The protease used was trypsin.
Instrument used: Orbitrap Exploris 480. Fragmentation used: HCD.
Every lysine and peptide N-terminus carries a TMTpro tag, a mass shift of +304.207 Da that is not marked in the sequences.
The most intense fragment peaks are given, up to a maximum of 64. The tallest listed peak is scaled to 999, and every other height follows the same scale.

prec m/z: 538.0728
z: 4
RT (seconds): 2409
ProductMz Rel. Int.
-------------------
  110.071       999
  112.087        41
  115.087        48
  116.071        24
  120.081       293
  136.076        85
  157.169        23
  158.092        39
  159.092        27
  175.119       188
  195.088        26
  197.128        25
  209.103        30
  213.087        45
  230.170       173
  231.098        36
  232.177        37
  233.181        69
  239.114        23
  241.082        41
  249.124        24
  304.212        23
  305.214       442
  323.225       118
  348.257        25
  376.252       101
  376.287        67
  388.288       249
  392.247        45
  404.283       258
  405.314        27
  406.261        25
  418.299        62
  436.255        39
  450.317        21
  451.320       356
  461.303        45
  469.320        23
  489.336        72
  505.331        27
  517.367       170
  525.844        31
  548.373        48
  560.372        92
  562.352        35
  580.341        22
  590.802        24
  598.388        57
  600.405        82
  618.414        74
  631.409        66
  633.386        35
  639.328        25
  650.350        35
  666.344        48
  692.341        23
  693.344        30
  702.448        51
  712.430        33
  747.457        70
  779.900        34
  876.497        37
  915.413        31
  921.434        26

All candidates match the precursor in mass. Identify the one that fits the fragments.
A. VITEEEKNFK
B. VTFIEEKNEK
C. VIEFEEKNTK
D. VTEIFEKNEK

A, peptide VITEEEKNFK. The number of matched b and y ions is 8 for A, 3 for B, 3 for C and 4 for D.

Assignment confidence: 99%
Matched peaks: 451.320 -> y1, 598.388 -> y2, 712.430 -> y3, 404.283 -> b1, 517.367 -> b2, 618.414 -> b3, 747.457 -> b4, 876.497 -> b5, 600.405 -> b3-H2O, 376.287 -> a1, 120.081 -> imm F, 305.214 -> intact tag